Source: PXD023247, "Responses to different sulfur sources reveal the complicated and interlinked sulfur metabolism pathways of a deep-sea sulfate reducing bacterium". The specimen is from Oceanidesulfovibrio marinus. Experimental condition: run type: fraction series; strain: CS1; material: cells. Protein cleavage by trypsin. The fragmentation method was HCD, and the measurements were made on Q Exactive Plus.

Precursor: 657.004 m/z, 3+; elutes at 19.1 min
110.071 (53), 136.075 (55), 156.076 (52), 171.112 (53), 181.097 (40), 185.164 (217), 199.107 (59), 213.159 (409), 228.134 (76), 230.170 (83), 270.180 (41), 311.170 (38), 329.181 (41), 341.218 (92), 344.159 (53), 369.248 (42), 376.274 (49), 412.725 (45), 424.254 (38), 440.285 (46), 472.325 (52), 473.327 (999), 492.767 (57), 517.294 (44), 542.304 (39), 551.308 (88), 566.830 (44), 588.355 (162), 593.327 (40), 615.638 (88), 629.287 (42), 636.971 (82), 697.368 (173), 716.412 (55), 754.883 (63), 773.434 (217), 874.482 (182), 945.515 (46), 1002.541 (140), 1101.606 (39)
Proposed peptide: PTYVDPAK[TMT6plex]C[Carbamidomethyl]DGC[Carbamidomethyl]K[TMT6plex] 0.99
PTMs: a TMT 6/10/11-plex tag on K8, carbamidomethylation on C9, carbamidomethylation on C12 and a TMT 6/10/11-plex tag on K13 | Chemical formula: C79[13C]8H139N19[15N]2O26S2 | Calculated monoisotopic mass: 1967.9851 Da | Intensity explained: 20% | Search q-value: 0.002 | From protein: Adenylyl-sulfate reductase subunit beta (aprB, A0A6P1ZM66) | Position in protein: 2-14 | Organism: Oceanidesulfovibrio marinus | Measured neutral mass: 1967.990 Da | Order taken from the database: P1-T2, Y3-V4, P6-K8, C9-D10, G11-C12
Peaks accounted for: imm(Y) = 136.075; a(2) = 171.112; b(2)-18 = 181.097; b(2) = 199.107; cleaved tag = 230.170; b(3)-18 = 344.159; y(1) = 376.274; b(8)-18^2 = 542.304; b(8)^2 = 551.308; y(3) = 593.327; y(8)^2 = 697.368; y(9)^2 = 754.883; b(8) = 1101.606